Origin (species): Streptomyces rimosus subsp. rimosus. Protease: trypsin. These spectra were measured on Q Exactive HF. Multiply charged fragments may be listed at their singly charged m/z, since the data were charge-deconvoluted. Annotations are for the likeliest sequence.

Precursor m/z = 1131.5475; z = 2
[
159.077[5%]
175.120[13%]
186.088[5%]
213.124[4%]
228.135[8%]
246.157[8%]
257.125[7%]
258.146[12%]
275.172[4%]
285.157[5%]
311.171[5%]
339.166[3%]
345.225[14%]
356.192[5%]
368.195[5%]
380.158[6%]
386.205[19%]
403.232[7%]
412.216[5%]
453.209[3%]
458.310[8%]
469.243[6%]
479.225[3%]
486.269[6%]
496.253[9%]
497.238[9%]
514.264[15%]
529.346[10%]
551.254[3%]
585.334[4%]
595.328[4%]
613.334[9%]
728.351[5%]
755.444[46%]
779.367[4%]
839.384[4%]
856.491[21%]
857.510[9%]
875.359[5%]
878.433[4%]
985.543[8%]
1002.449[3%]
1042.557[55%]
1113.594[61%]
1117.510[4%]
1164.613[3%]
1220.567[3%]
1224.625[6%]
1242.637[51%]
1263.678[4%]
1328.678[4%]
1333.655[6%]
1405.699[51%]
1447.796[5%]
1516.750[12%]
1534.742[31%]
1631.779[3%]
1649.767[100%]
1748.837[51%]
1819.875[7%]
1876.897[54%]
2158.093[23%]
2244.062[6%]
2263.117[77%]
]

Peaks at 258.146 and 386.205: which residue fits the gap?
Delta = 128.059; match: glutamine (Q) (residue mass 128.059).

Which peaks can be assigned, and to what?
{"175.120": "y1 +R", "246.157": "y2 +A", "345.225": "y3 +V", "458.310": "y4 +I", "529.346": "y5 +A", "755.444": "y7 +PE", "856.491": "y8 +T", "985.543": "y9 +E", "1042.557": "y10 +G", "1113.594": "y11 +A", "1242.637": "y12 +E", "1405.699": "y13 +Y", "1534.742": "y14 +E", "1649.767": "y15 +D", "1748.837": "y16 +V", "1819.875": "y17 +A", "1876.897": "y18 +G", "159.077": "b2 +TG", "258.146": "b3 +V", "386.205": "b4 +Q", "514.264": "b6 +GA", "613.334": "b7 +V", "1224.625": "y12-H2O", "368.195": "b4-H2O", "496.253": "b6-H2O", "497.238": "b6-NH3", "595.328": "b7-H2O", "839.384": "b9-H2O", "1002.449": "b10-H2O", "486.269": "a6", "585.334": "a7", "186.088": "int. QG", "228.135": "int. VQ", "257.125": "int. QGA", "285.157": "int. GVQ", "356.192": "int. VQGA"}

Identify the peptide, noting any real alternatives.
TGVQGAVDEYEAGETPEAIVAR, 99%

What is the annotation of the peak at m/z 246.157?
mz=246.157; ion=y2; description=the last 2 residues (AR), charge 1+